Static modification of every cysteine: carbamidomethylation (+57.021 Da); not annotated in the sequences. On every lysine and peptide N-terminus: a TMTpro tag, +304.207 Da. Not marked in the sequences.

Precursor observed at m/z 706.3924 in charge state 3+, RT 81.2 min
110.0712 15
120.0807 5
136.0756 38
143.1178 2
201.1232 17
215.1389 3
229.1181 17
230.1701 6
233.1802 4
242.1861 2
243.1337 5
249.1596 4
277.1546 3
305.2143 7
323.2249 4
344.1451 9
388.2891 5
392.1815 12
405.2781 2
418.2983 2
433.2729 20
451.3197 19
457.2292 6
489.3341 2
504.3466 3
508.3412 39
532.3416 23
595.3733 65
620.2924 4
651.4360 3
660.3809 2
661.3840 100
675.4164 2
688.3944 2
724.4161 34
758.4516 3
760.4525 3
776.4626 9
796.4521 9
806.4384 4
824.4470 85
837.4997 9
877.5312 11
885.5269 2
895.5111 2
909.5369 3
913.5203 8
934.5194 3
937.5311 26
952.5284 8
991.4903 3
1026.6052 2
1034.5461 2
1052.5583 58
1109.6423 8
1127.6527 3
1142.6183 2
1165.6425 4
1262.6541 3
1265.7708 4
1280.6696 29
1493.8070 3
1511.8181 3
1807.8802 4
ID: QVEYLDLDLESGK
Certainty: 99%
Molecular formula: C82[13C]14H155N17[15N]4O31
Monoisotopic mass: 2116.1549 Da
Mass error: +0.2 ppm
Share of listed intensity explained: 84%
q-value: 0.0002
Observed mass: 2116.155 Da
Stretches of unproven order: none
Explained peaks: y1 = 451.32, y2 = 508.34, y3 = 595.37, y4 = 724.42, y5 = 837.50, y6 = 952.53, b1 = 433.27, b2 = 532.34, b3 = 661.38, b4 = 824.45, b5 = 937.53, b6 = 1052.56, b7 = 1165.64, b8 = 1280.67, y6-18 = 934.52, b4-18 = 806.44, b6-18 = 1034.55, b8-18 = 1262.65, a1 = 405.28, a2 = 504.35, a4 = 796.45, a5 = 909.54, int. VE-28 = 201.12, int. LE-28 = 215.14, int. VE = 229.12, int. LE = 243.13, int. YL-28 = 249.16, int. YL = 277.15, int. DLD = 344.15, int. VEY = 392.18, int. LDLD = 457.23, immonium Y = 136.08, intact tag = 305.21

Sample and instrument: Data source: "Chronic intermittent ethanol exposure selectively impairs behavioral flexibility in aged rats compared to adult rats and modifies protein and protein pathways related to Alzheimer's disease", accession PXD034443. organism=Rattus norvegicus. Sample details: material: hippocampus; time: aged (70 weeks old at start); tmt mix: ethanol gavage and water gavage rats; fraction: 20. Peptides were generated by digestion with trypsin. Spectrometer: Q Exactive HF.